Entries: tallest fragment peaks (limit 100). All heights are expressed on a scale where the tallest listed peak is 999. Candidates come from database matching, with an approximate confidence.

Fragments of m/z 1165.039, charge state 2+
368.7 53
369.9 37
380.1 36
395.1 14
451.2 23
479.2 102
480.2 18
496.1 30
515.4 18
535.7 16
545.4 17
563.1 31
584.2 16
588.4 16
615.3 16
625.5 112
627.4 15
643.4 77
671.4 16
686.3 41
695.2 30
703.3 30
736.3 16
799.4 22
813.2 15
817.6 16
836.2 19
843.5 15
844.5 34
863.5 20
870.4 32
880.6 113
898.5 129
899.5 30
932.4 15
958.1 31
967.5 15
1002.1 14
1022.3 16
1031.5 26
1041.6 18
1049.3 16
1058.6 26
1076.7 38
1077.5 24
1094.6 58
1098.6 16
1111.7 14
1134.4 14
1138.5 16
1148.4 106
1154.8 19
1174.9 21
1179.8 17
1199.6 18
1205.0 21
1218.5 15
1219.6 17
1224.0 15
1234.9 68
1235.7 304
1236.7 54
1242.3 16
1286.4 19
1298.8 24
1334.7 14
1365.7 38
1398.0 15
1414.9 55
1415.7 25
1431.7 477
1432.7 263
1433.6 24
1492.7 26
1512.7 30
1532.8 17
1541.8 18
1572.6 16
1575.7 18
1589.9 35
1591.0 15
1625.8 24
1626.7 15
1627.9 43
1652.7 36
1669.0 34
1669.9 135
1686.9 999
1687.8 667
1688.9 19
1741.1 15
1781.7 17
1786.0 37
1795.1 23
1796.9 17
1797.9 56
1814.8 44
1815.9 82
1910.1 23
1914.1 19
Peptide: EQASVQPGTPVSW(ox)ENNAENQK [medium, 75%]; or none of these [very low, 25%]
Measured neutral mass: 2328.063 Da
Matched peaks: 703.3 = y6 | 1148.4 = y9 | 1235.7 = y10 | 1431.7 = y12 | 1686.9 = y15 | 1814.8 = y16 | 643.4 = b6 | 898.5 = b9 | 1094.6 = b11 | 1512.7 = b14 | 686.3 = y6-17 | 799.4 = y7-18 | 1669.9 = y15-17 | 1797.9 = y16-17 | 625.5 = b6-18 | 880.6 = b9-18 | 1076.7 = b11-18 | 1365.7 = b13-18 | 870.4 = a9 | 899.5 = b9 iso1 | 1236.7 = y10 iso1 | 1432.7 = y12 iso1 | 1687.8 = y15 iso1

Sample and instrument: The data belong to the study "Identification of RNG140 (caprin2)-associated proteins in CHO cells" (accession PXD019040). Biological source: Rattus norvegicus. Recorded for this sample: strain: CHO; material: cells; genotype: stable expression of RNG140-GFP; treatment: anti-GFP immunoprecipitation; extract: immunoprecipitate, in-gel trypsin digest. The digest was prepared with trypsin. MS used: LTQ Orbitrap Elite. Expect fragment mass errors of up to 0.5 m/z.